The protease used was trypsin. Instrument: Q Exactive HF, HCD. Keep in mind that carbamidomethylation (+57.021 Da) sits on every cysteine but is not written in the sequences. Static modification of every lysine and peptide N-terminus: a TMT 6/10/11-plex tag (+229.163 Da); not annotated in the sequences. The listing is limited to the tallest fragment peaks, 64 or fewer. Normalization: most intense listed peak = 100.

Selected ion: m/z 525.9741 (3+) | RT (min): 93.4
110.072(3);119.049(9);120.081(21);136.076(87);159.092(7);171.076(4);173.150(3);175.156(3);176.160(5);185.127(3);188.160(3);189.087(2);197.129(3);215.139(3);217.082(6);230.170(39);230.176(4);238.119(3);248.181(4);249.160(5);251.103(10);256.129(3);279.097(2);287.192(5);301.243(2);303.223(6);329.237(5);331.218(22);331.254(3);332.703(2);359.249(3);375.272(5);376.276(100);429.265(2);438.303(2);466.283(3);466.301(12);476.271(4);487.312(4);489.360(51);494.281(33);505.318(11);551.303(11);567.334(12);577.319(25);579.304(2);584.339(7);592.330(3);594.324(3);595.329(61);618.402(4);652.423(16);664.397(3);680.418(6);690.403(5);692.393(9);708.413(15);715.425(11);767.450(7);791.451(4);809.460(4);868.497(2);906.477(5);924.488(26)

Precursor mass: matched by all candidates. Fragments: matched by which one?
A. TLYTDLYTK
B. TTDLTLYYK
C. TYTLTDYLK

C fits best. Matched b and y ions stand at 4 for A, 2 for B and 11 for C.

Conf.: very high, 99%
Ion assignments: y1 376.276, imm Y 136.076, b3 595.329, y2 489.360, whole tag 230.170, b2 494.281, b6 924.488, b3-H2O 577.319, b1 331.218, y3 652.423, b4 708.413, a3 567.334, int DY-CO 251.103, y4 767.450, a4 680.418, a1 303.223, int TD 217.082, b4-H2O 690.403, b6-H2O 906.477, b2-H2O 476.271, b5 809.460, b5-H2O 791.451, y1-NH3 359.249, a2 466.283, int TL-H2O 197.129, int TL 215.139, y5 868.497, int TD-CO 189.087, int DY 279.097